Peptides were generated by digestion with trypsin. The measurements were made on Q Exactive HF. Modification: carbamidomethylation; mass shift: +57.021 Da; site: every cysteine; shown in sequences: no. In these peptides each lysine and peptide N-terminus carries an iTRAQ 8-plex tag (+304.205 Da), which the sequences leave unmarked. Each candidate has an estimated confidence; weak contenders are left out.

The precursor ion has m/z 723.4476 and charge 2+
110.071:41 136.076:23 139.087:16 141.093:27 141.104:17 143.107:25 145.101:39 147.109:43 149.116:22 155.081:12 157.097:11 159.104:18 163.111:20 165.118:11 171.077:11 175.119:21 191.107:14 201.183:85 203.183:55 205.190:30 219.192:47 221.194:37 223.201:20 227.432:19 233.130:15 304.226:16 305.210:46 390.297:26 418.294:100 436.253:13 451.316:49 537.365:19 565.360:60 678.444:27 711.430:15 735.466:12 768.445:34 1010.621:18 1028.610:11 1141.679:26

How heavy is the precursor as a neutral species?
1444.881 Da, calculated as (m/z − 1.00728) × 2.

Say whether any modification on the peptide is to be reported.
None.

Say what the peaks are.
451.316 y1+, 711.430 y3+, 768.445 y4+, 1028.610 y6+, 418.294 b1+, 565.360 b2+, 678.444 b3+, 735.466 b4+, 390.297 a1+, 537.365 a2+, 136.076 immonium Y, 305.210 whole tag

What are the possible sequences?
LFLGPYK
Est. probability: 0.95